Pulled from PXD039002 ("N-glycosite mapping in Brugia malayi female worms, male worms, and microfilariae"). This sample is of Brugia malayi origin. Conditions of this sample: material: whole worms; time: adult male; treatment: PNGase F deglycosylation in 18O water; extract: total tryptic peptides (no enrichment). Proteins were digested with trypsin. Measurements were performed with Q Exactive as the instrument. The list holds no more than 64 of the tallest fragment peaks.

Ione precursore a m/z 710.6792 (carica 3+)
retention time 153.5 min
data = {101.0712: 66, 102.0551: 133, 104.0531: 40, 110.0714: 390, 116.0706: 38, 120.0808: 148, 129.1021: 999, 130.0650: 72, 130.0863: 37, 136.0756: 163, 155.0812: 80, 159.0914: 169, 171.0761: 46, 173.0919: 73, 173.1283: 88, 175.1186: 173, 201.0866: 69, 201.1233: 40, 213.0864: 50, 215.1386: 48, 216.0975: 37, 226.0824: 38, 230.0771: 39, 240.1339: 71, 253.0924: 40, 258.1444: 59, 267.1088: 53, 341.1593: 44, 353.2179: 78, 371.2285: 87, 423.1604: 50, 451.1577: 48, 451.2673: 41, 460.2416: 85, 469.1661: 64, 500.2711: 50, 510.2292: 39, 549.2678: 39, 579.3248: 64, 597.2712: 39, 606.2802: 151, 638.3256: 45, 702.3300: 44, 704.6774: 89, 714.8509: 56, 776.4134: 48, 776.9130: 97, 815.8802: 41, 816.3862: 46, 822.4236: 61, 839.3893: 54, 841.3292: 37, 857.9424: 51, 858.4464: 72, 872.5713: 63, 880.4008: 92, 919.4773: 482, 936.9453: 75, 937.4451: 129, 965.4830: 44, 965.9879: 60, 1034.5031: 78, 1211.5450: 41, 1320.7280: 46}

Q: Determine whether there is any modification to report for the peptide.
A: Yes. Mods: acetylation on the N-terminus.

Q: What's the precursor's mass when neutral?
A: With 1.00728 as the proton mass, (m/z − 1.00728) × 3 = 2129.016 Da.

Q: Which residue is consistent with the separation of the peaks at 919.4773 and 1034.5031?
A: Between the peaks lies a gap of 115.0258, matching aspartate (D), for which the residue mass is 115.0269.

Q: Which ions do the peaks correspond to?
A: 175.12 -> y(1)+, 451.27 -> y(3)+, 579.32 -> y(4)+, 822.42 -> y(6)+, 919.48 -> y(7)+, 460.24 -> y(7)++, 1034.50 -> y(8)+, 714.85 -> y(11)++, 815.88 -> y(13)++, 880.40 -> y(14)++, 936.95 -> y(15)++, 258.14 -> b(2)+, 371.23 -> b(3)+, 500.27 -> b(4)+, 702.33 -> b(6)+, 839.39 -> b(7)+, 1211.55 -> b(10)+, 606.28 -> b(10)++, 240.13 -> b(2)-H2O+, 353.22 -> b(3)-H2O+, 597.27 -> b(10)-H2O++, 102.06 -> a(1)+, 704.68 -> precursor-H2O+++, 155.08 -> int PG, 213.09 -> int DP, 253.09 -> int DH, 267.11 -> int HE, 341.16 -> int PGW, 469.17 -> int ESDH, 510.23 -> int DHEK, 101.07 -> immonium Q, 110.07 -> immonium H, 136.08 -> immonium Y, 159.09 -> immonium W, 816.39 -> y(13)++ isotope, 937.45 -> y(15)++ isotope

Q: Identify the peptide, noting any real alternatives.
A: {"(+42.01)-SKLESDHEKDPGWQYLR": 0.99}